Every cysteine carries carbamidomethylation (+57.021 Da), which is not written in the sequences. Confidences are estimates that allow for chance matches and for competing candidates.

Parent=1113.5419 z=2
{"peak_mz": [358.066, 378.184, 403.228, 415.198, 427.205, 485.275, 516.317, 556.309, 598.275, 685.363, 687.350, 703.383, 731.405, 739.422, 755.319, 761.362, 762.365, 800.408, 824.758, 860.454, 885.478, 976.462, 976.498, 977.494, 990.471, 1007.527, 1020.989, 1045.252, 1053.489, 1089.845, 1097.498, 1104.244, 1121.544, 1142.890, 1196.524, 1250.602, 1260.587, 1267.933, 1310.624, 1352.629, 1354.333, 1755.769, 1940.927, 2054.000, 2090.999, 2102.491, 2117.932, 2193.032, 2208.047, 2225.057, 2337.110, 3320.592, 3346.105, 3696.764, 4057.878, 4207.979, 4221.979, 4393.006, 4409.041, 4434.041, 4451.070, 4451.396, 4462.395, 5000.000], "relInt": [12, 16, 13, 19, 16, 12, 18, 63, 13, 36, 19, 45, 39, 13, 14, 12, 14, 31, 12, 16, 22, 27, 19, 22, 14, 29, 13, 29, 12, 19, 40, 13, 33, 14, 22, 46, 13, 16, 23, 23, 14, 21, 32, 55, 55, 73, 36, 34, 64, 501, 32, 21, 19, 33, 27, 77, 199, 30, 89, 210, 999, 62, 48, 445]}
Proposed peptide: ATLQAAFCIENFESQLVER, probability 0.90
Elemental formula: C97H152N26O32S | Theoretical neutral mass: 2225.0787 Da | Explained intensity: 12% | Bonds covered: 12 of 18
Fragment assignments: y(3) = 403.228, y(4) = 516.317, y(6) = 731.405, y(7) = 860.454, y(8) = 1007.527, y(9) = 1121.544, y(10) = 1250.602, y(12)++ = 762.365, y(16) = 1940.927, y(17) = 2054.000, b(5) = 485.275, b(6) = 556.309, b(7) = 703.383, b(9) = 976.498, b(7)-H2O = 685.363, b(9) isotope = 977.494

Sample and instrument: The biological source of the sample is Adineta vaga. Sample conditions: material: whole animal soluble protein extract. Protein digestion was performed with trypsin. What were the spectra measured on? timsTOF Pro.